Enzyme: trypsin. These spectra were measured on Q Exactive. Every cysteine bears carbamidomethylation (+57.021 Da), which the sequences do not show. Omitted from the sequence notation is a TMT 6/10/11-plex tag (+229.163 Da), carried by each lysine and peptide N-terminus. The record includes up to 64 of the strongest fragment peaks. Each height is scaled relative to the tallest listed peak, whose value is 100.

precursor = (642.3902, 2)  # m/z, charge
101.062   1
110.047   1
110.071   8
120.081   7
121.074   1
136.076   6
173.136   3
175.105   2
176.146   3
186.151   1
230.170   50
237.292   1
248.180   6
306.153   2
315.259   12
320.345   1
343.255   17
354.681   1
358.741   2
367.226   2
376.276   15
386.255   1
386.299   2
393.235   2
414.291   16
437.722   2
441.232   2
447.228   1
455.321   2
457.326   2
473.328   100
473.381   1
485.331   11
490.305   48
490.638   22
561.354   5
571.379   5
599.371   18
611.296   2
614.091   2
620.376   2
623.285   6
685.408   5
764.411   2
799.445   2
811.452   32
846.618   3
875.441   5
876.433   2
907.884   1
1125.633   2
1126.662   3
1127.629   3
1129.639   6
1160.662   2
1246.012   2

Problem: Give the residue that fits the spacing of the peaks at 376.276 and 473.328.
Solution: Peak-to-peak difference 97.052; matches proline (P), residue mass 97.053.

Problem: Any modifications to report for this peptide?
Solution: The answer is no.

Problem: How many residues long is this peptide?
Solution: The peptide is 8 residues long.

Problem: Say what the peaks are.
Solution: y1 +K 376.276 | y2 +P 473.328 | y4 +PD 685.408 | y5 +N 799.445 | b1 +L 343.255 | b2 +A 414.291 | b3 +A 485.331 | b4 +N 599.371 | b6 +PD 811.452 | y2-H2O 455.321 | a1 315.259 | a2 386.299 | a4 571.379 | intact tag 230.170

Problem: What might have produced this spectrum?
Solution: LAANPDPK, probability 0.99

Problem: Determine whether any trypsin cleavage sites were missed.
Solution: Missed cleavages: none.

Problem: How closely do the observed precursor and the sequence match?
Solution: The m/z should be 642.3898 in theory, so the error is +0.6 ppm.

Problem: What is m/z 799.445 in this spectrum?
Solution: Identity of m/z 799.445: y5 - the last 5 residues (NPDPK), charge 1+.